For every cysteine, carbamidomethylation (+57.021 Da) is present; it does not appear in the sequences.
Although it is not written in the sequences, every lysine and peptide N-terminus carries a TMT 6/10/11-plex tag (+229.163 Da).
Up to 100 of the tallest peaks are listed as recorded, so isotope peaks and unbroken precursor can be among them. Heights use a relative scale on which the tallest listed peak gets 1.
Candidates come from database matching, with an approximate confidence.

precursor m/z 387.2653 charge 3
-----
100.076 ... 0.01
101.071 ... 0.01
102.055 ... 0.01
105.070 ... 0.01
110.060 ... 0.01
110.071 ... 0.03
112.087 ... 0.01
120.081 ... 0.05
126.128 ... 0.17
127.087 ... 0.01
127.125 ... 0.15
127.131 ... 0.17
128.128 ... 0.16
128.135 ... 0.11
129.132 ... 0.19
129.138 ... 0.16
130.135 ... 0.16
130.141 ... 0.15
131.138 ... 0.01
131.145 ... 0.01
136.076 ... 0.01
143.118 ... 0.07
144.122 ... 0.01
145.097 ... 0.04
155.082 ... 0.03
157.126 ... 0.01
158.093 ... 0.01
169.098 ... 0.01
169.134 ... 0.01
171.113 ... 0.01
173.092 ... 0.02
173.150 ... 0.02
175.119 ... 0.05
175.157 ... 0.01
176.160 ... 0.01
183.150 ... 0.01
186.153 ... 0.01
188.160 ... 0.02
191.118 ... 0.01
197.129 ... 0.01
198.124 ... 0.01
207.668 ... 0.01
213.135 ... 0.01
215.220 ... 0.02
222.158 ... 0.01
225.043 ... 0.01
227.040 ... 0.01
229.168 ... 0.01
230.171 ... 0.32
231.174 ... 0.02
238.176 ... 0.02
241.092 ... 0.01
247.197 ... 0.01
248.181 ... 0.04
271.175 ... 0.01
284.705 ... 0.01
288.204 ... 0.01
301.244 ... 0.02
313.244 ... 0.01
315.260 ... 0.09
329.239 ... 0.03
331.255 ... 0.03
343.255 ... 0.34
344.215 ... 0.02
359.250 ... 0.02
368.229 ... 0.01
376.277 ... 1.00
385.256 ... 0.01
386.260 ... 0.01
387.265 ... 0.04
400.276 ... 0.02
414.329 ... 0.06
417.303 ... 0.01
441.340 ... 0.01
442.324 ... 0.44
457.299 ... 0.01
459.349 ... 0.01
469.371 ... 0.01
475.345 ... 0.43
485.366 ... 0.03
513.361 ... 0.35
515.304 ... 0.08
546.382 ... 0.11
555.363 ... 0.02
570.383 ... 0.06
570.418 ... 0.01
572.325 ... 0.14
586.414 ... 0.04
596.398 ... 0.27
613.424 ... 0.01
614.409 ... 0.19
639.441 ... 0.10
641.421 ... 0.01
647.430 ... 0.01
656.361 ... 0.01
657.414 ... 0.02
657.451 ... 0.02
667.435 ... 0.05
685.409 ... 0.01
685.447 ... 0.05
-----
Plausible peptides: {"LVATAVK": "probable"}
PTMs: only the fixed ones; Calculated mass: 1158.7742 Da; Intensity explained: 84%; Species: Homo sapiens; Stretches of unproven order: none
Peaks accounted for: 376.277 [y1] | 475.345 [y2] | 238.176 [y2++] | 546.382 [y3] | 647.430 [y4] | 343.255 [b1] | 442.324 [b2] | 513.361 [b3] | 614.409 [b4] | 685.447 [b5] | 359.250 [y1-NH3] | 596.398 [b4-H2O] | 667.435 [b5-H2O] | 315.260 [a1] | 414.329 [a2] | 485.366 [a3] | 586.414 [a4] | 657.451 [a5] | 387.265 [precursor+++] | 143.118 [internal VA-CO] | 145.097 [internal AT-CO] | 155.082 [internal AT-H2O] | 171.113 [internal VA] | 173.092 [internal AT] | 230.171 [cleaved tag] | 126.128 [reporter] | 127.125 [reporter] | 127.131 [reporter] | 128.128 [reporter] | 128.135 [reporter] | 129.132 [reporter] | 129.138 [reporter] | 130.135 [reporter] | 130.141 [reporter] | 131.138 [reporter] | 131.145 [reporter] | 144.122 [internal VA-CO iso1] | 231.174 [cleaved tag iso1]

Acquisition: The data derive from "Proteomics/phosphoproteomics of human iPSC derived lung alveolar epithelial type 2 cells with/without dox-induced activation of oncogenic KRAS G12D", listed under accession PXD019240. The sample analysed here came from Homo sapiens. Sample conditions: strain: iPSC line with NKX2-1 GFP and SFTPC tdTomato reporters; material: iPSC-derived alveolar epithelial type 2 cells; genotype: doxycycline-inducible KRAS G12D in AAVS1; extract: whole proteome; tmt mix: doxycycline vs vehicle. Digestion enzyme: trypsin. Instrument for these spectra: Q Exactive HF-X. Fragment m/z values are singly charged equivalents where a charge could be assigned, and as recorded otherwise.